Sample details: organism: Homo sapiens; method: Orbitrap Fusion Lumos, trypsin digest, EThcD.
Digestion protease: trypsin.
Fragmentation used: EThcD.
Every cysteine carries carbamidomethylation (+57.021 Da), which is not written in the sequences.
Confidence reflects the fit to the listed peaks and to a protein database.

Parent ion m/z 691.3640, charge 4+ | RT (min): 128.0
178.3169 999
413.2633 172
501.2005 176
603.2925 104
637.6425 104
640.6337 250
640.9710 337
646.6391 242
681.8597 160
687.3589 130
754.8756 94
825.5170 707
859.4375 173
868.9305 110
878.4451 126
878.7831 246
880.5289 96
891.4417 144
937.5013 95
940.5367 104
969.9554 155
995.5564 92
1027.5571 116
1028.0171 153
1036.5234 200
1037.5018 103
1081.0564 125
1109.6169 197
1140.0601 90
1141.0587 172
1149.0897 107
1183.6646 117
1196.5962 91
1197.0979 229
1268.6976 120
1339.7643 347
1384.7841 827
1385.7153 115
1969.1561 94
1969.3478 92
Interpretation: IEHAHQGTLFLDEVESMPINLQIK - 90%
Formula: C123H196N32O38S; Explained intensity: 29%; Bond coverage: 8 of 23; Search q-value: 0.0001; Neutral mass: 2761.427 Da; Residues whose order the peaks leave open: I1-T8, L9-E13, V14-E15, P18-N20, Q22-I23
Peak labels:
ion	m/z
y7++	413.2633
b17+++	646.6391
c13++	754.8756
y7+	825.5170
c15++	868.9305
c23+++	878.4451
c23+++ M+1	878.7831
c8+	891.4417
z8+	940.5367
c20++	1140.0601
c21++	1196.5962
c21++ M+1	1197.0979